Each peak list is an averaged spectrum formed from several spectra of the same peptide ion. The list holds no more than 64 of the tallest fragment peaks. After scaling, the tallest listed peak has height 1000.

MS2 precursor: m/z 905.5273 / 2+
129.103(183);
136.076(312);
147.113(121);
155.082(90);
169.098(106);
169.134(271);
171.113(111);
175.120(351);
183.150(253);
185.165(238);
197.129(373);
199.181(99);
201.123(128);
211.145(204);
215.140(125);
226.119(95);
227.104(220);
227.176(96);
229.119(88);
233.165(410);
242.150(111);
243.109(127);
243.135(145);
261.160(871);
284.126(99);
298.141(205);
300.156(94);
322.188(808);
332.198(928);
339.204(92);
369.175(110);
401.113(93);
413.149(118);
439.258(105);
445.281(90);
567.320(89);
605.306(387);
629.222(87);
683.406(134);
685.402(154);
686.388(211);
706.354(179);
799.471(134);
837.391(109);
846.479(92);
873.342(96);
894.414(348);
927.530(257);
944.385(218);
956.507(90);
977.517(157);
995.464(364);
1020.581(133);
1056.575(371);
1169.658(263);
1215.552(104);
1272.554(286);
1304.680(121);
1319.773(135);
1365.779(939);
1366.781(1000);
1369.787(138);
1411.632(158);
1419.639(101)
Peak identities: y1 (175.12), y6 (686.39), y7 (799.47), y8 (927.53), y9 (1056.58), y10 (1169.66), y12 (1365.78), b2 (261.16), b3 (332.20), b4 (445.28), a2 (233.17), PVIE internal (439.26), PVIEQ internal (567.32), y12 isotope (1366.78)
Candidate: IFALPVIEQIS[+27.9949]PVLSR [0.50]; or IFALPVIEQISPVLS[+27.9949]R [0.50]
Localization is not certain.
Taxon: Escherichia coli

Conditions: The biological material was derived from Escherichia coli. Fragmentation was carried out by HCD.